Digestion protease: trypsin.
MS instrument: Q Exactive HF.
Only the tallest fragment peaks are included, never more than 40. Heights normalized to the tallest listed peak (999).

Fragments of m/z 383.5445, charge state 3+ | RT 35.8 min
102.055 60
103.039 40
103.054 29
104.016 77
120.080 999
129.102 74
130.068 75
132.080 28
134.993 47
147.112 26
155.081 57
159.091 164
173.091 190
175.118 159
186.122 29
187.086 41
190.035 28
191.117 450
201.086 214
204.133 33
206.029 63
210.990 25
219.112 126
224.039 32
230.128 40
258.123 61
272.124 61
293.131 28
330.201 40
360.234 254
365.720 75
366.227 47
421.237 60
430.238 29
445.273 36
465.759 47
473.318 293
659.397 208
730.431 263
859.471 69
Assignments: 175.118 is y1 +R, 360.234 is y3 +GK, 473.318 is y4 +L, 659.397 is y5 +W, 330.201 is y5^2, 730.431 is y6 +A, 365.720 is y6^2, 859.471 is y7 +E, 430.238 is y7^2, 465.759 is y8^2 +A, 219.112 is b2 +AF, 421.237 is y7-H2O^2, 191.117 is a2, 173.091 is int. AE-CO, 186.122 is int. GK, 201.086 is int. AE, 230.128 is int. AW-CO, 258.123 is int. AW, 272.124 is int. AEA, 102.055 is imm(E), 120.080 is imm(F), 159.091 is imm(W)
Sequence: AFAEAWLGKR
Reliability: firm
Molecular formula: C54H81N15O13; Error: -1.9 ppm; Backbone bonds with an ion: 7 of 9; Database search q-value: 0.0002; Observed mass: 1147.612 Da